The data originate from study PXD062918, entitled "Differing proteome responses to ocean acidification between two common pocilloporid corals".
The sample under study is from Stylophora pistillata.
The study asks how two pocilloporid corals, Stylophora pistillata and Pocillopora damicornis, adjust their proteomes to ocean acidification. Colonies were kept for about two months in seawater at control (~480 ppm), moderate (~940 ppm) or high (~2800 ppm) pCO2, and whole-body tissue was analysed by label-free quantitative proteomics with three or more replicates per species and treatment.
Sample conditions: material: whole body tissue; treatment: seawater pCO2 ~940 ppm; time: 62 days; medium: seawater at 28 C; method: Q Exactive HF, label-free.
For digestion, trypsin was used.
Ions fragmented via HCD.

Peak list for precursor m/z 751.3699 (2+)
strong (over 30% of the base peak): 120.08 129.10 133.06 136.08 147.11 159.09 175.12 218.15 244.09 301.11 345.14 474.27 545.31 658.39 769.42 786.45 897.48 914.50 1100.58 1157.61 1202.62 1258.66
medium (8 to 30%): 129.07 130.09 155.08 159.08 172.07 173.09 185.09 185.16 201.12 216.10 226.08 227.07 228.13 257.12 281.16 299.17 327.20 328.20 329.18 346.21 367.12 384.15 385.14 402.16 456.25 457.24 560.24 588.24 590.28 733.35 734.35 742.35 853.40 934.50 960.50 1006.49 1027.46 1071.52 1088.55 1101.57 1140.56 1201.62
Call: DQTGWQQLAQQAK
P(correct): 90%
Other contenders: -
Mods: none
Chemical formula: C64H100N20O22
Share of listed intensity explained: 65%
Bond coverage: 11 of 12
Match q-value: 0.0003
From protein: Talin-1 (TLN1, A0A2B4RDD9)
Protein's organism: Stylophora pistillata
Stretches of unproven order: D1-Q2
What each peak is:
129.10  y1-H2O+
130.09  y1-NH3+
147.11  y1+
159.08  internal-TG
159.09  imm. W
201.12  y2-NH3+
216.10  a2+
218.15  y2+
226.08  b2-H2O+
227.07  b2-NH3+
244.09  b2+
257.12  internal-QQ
328.20  y3-H2O+
329.18  y3-NH3+
345.14  b3+
346.21  y3+
384.15  b4-H2O+
402.16  b4+
456.25  y4-H2O+
457.24  y4-NH3+
474.27  y4+
545.31  y5+
560.24  a5+
588.24  b5+
658.39  y6+
769.42  y7-NH3+
786.45  y7+
897.48  y8-NH3+
914.50  y8+
1100.58  y9+
1157.61  y10+
1258.66  y11+